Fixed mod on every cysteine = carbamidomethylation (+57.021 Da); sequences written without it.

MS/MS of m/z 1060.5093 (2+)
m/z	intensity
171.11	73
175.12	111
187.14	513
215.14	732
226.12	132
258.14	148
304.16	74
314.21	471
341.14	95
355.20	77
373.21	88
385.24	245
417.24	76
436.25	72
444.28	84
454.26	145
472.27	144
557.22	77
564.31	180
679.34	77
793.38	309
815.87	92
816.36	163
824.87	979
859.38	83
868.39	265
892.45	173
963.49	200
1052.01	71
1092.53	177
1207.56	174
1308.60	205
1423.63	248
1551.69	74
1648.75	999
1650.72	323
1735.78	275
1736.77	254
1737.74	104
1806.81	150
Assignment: TIVASPQDTDEAVNDFLER, confident, 99%
Chemical formula: C90H142N24O35; Precursor mass error: -1.4 ppm; Intensity explained: 90%; Bond coverage: 17 of 18; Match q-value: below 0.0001; Measured neutral mass: 2119.004 Da
Assigned peaks:
171.11	73	internal VA
175.12	111	y1
187.14	513	a2
215.14	732	b2
226.12	132	internal PQ
258.14	148	internal VAS
304.16	74	y2
314.21	471	b3
341.14	95	internal PQD
355.20	77	internal VASP
373.21	88	?
385.24	245	b4
417.24	76	y3
436.25	72	?
444.28	84	a5
454.26	145	b5-H2O
472.27	144	b5
557.22	77	internal PQDTD
564.31	180	y4
679.34	77	y5
793.38	309	y6
815.87	92	y14-H2O(2+)
816.36	163	y14-NH3(2+)
824.87	979	y14(2+)
859.38	83	y15-H2O(2+)
868.39	265	y15(2+)
892.45	173	y7
963.49	200	y8
1052.01	71	?
1092.53	177	y9
1207.56	174	y10
1308.60	205	y11
1423.63	248	y12
1551.69	74	y13
1648.75	999	y14
1650.72	323	?
1735.78	275	y15
1736.77	254	?
1737.74	104	?
1806.81	150	y16

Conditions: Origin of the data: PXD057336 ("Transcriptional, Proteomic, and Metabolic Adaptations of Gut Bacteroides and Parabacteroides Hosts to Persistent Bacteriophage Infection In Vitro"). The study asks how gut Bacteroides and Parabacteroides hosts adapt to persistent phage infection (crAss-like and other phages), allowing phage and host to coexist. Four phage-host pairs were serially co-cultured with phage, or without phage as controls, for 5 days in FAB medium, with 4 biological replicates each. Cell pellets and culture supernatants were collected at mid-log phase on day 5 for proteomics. Proteolytic enzyme: trypsin. Recorded with HCD fragmentation (instrument: Orbitrap Exploris 480).